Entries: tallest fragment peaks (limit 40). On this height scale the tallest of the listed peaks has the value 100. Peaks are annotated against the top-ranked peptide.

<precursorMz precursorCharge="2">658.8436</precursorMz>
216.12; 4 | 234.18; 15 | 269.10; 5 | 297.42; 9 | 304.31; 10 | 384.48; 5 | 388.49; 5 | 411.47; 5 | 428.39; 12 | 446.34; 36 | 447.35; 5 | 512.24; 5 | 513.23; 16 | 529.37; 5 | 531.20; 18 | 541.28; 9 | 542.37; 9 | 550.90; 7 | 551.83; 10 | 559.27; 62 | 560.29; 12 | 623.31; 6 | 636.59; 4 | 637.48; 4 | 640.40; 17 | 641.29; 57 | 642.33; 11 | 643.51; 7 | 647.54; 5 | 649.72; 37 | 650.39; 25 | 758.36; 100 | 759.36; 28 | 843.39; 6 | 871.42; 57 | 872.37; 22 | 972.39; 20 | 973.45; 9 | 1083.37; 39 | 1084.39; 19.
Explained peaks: 234.18 [y2 +SK], 446.34 [y4 +PD], 559.27 [y5 +I], 758.36 [b7], 871.42 [b8 +I], 1083.37 [b10 +PD], 216.12 [y2-H2O], 541.28 [y5-H2O], 843.39 [a8], 542.37 [b10^2 or y5-NH3], 649.72 [prec-H2O^2], 447.35 [y4 M+1], 560.29 [y5 M+1], 759.36 [b7 M+1], 872.37 [b8 M+1], 1084.39 [b10 M+1]
Best hit: RKSEAADIPDSK
Match confidence: 0.90
Lower-ranked matches: none close
PTMs: none
Formula: C54H93N17O21
Matched intensity: 62%
Bonds covered: 3 of 11
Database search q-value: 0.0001
Protein: Gelsolin-related protein (BEMITA_LOCUS9370, A0A7S5HGL8)
Residues: 103-114
Stretches of unproven order: R1-D7, P9-D10, S11-K12

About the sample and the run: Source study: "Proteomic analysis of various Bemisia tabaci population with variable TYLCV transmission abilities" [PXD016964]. The specimen is from Bemisia tabaci. Conditions of this sample: material: whole adult insects; medium: cotton seedlings. Enzyme used for proteolysis: trypsin. Instrument = LTQ Orbitrap Velos. Expect fragment mass errors of up to 0.5 m/z.